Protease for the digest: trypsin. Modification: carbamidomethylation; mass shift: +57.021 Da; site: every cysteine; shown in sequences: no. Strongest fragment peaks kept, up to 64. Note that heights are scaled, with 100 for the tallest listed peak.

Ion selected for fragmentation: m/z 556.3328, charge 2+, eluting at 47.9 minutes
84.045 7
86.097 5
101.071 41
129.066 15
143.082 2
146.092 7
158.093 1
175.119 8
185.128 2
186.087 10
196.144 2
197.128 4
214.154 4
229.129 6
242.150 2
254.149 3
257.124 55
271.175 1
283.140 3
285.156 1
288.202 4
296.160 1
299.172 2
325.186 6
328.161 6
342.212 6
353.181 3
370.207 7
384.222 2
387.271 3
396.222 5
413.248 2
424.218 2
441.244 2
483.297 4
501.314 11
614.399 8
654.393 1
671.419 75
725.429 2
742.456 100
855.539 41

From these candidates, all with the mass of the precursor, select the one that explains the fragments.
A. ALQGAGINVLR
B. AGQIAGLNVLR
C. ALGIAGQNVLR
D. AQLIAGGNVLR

Option: B; peptide: AGQIAGLNVLR.

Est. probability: 99%
Identified fragments:
| m/z | ion |
|---|---|
| 175.119 | y1 |
| 288.202 | y2 |
| 387.271 | y3 |
| 501.314 | y4 |
| 614.399 | y5 |
| 671.419 | y6 |
| 742.456 | y7 |
| 855.539 | y8 |
| 129.066 | b2 |
| 257.124 | b3 |
| 370.207 | b4 |
| 441.244 | b5 |
| 158.093 | y1-NH3 |
| 271.175 | y2-NH3 |
| 654.393 | y6-NH3 |
| 725.429 | y7-NH3 |
| 353.181 | b4-NH3 |
| 424.218 | b5-NH3 |
| 101.071 | a2 |
| 229.129 | a3 |
| 342.212 | a4 |
| 413.248 | a5 |
| 185.128 | internal-IA |
| 186.087 | internal-GQ |
| 214.154 | internal-QI-CO |
| 242.150 | internal-QI |
| 285.156 | internal-GLN |
| 299.172 | internal-GQI |
| 384.222 | internal-GLNV |
| 84.045 | Imm-Q-NH3 |
| 86.097 | Imm-L/I |